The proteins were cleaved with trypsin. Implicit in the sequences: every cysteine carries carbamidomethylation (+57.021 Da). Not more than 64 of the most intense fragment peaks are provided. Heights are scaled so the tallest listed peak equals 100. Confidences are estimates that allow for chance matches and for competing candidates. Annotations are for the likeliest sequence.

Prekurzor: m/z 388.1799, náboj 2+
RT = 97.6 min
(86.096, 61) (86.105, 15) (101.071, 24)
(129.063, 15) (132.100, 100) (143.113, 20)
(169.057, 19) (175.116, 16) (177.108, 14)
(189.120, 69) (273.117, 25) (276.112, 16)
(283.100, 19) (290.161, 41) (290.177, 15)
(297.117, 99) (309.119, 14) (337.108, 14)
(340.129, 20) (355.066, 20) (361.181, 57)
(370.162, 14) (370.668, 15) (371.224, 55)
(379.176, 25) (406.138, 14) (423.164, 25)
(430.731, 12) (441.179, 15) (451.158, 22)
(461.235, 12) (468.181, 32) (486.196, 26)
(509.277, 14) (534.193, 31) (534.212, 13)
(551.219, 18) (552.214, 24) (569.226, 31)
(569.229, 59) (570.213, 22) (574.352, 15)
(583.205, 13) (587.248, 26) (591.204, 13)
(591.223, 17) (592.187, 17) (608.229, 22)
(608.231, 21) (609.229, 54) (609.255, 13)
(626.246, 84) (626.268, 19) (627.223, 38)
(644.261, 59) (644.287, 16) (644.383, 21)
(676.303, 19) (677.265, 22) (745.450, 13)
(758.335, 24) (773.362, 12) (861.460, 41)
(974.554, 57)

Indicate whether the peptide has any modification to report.
Modifications to report: none.

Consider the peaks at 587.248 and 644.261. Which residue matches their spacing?
Here the gap is 57.013, a match for glycine (G) with its residue mass of 57.021.

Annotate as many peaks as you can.
132.100 y1+ +L
189.120 y2+ +G
461.235 y5+ +GNT
486.196 b5+
587.248 b6+ +T
644.261 b7+ +G
169.057 b2-H2O+
297.117 b3-H2O+
468.181 b5-H2O+
569.229 b6-H2O+
570.213 b6-NH3+
626.246 b7-H2O+
379.176 prec-H2O++
273.117 int. GNT
86.096 imm(L/I)
101.071 imm(Q)

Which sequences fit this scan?
EGQGNTGL (95%)

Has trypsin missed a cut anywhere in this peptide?
Count: 0.

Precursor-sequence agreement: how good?
The mass error is -7.1 ppm, as the calculated m/z is 388.1827.

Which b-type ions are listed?
b5, b6 and b7.